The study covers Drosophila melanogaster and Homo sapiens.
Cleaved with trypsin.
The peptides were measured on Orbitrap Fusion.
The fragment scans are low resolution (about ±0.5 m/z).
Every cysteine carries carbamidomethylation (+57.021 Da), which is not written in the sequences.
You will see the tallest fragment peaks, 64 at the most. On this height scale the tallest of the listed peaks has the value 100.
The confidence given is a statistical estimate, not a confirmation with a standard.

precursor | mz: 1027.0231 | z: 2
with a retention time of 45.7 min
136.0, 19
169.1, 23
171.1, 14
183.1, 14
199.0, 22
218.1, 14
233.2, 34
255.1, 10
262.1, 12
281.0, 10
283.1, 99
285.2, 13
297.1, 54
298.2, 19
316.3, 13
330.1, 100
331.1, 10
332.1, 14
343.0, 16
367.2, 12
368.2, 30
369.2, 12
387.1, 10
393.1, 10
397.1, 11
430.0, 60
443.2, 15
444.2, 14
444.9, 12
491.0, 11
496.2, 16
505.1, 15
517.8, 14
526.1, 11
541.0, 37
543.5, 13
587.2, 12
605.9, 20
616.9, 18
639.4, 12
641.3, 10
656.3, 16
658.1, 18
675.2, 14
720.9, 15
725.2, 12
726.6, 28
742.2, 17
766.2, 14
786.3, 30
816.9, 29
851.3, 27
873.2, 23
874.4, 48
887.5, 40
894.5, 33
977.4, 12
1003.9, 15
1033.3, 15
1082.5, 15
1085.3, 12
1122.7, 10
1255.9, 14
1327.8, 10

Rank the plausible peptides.
#1 [Gln->pyro-Glu]-QGQFPANFLDQVPANLPTL (confidence 99%)

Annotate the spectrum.
- 169.1: b_2
- 233.2: y_2
- 297.1: b_3
- 330.1: y_3
- 443.2: y_4
- 541.0: b_5
- 725.2: y_7
- 726.6: b_7
- 873.2: b_8
- 1327.8: y_12

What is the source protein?
LD44138p (l(3)05822, Q9VE96, Drosophila melanogaster), residues 582 to 600.

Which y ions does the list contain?
y2, y3, y4, y7 and y12.

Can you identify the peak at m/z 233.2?
m/z 233.2 is identified as y_2, representing the last 2 residues (TL), charge 1+.

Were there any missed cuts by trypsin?
No missed sites.